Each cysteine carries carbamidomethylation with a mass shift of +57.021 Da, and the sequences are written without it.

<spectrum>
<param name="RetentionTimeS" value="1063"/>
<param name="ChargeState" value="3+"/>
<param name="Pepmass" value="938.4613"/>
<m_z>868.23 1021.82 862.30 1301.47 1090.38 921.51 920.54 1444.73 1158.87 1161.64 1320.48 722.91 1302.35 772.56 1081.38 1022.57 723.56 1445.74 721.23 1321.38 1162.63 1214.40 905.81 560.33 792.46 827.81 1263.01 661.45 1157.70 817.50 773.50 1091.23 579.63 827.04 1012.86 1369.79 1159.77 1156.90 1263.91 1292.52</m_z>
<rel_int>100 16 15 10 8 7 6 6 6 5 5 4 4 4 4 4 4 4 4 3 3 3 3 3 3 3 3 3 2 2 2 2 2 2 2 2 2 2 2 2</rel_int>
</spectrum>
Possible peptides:
* VLPGMHHPIQMKPADSEKNNAVEDR [0.90]
Mods: none
Monoisotopic mass: 2812.3749 Da
Error: -4.5 ppm
Intensity explained: 68%
Backbone bonds with an ion: 8 of 24
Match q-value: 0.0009
Annotated peaks: y13 2+ 722.91, b7 772.56, b7 13C 773.50, y7 817.50, b15 2+ 827.04, y23 3+ 868.23, y18 2+ 1021.82, y19 2+ 1090.38, y20 2+ 1158.87, y10 1161.64, y10 13C 1162.63, y23 2+ 1301.47, b24 2+ 1320.48, b12 1369.79, y13 1444.73, y13 13C 1445.74

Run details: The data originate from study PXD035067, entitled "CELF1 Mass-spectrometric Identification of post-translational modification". The sample was obtained from Homo sapiens. Recorded for this sample: strain: MCF-10A; material: cells, GFP-CELF1 immunoprecipitate gel band; genotype: overexpression of GFP-tagged wild-type CELF1; extract: trypsin digest. Digestion enzyme: trypsin. Setup: Orbitrap Fusion Lumos, CID. The fragment scans are low resolution (about ±0.5 m/z).